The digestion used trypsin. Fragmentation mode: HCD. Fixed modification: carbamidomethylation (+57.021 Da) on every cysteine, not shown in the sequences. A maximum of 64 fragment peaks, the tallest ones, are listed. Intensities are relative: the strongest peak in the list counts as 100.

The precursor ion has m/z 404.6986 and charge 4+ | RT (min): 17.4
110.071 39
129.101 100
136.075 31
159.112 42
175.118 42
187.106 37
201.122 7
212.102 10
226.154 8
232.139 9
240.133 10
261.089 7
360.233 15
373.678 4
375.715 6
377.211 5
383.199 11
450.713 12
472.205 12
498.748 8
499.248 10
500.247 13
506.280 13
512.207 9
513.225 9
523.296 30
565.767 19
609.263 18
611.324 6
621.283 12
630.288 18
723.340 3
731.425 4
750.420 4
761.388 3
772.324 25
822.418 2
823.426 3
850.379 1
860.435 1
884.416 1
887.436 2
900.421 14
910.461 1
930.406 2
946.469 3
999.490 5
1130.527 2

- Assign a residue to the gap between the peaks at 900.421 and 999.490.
  Observed difference: 99.069. Matching residue: valine (V). Residue mass: 99.068.

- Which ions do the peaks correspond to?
  175.12 (y1 +R) | 472.21 (y3 +HC) | 609.26 (y4 +H) | 772.32 (y5 +Y) | 900.42 (y6 +K) | 450.71 (y6++) | 999.49 (y7 +V) | 500.25 (y7++) | 1130.53 (y8 +M) | 565.77 (y8++) | 630.29 (y9++ +E) | 723.34 (y11++ +SV) | 621.28 (y9-H2O++) | 240.13 (b3-H2O) | 159.11 (internal SV-CO) | 187.11 (internal SV) | 261.09 (internal EM) | 110.07 (H immonium) | 136.08 (Y immonium)

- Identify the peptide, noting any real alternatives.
  VASVEMVKYHHCR, firm, 99%

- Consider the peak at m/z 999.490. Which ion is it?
  m/z 999.490 is assigned as y7, that is, the last 7 residues (VKYHHCR), charge 1+.

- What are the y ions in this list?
  y1, y3, y4, y5, y6, y7, y8, y9 and y11.

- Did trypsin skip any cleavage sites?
  Missed after K8; count 1.